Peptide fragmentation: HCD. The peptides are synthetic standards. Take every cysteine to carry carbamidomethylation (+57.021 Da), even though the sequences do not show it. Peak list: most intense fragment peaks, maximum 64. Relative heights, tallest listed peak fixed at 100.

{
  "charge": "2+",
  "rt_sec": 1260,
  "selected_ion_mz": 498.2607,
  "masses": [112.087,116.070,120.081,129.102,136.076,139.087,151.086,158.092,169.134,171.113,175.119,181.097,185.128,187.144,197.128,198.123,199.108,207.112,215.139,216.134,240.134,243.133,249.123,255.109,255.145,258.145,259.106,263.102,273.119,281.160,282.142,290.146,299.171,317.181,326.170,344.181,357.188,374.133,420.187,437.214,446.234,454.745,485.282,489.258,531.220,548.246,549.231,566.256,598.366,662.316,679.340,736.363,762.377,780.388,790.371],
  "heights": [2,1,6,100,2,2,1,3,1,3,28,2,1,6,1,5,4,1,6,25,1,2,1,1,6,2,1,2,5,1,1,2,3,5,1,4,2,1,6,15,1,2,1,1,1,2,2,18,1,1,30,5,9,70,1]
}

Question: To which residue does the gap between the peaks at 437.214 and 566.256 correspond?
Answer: Spacing 129.042 -> glutamate (E), residue mass 129.043.

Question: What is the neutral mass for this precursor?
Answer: 994.507 Da, where the mass equals 2 times (m/z − 1.00728).

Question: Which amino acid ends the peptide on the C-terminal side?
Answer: Arginine [R].

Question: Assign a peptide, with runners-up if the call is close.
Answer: SKTLEFDR (confidence 99%)

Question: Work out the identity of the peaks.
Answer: {"y6": 780.388, "y5": 679.340, "y1": 175.119, "b2": 216.134, "y4": 566.256, "y3": 437.214, "y6-18": 762.377, "y3-17": 420.187, "internal TL-28": 187.144, "imm. F": 120.081, "internal TL": 215.139, "y2-17": 273.119, "b2-18": 198.123, "b3": 317.181, "internal TLE": 344.181, "b2-17": 199.108, "y1-17": 158.092, "b3-18": 299.171, "y2": 290.146, "internal LE": 243.133, "y4-18": 548.246, "y4-17": 549.231, "y7^2+": 454.745, "internal FD": 263.102, "imm. R-17": 112.087, "p-18^2+": 489.258, "y5-17": 662.316, "y7-17^2+": 446.234, "internal TL-18": 197.128, "internal TLE-18": 326.170}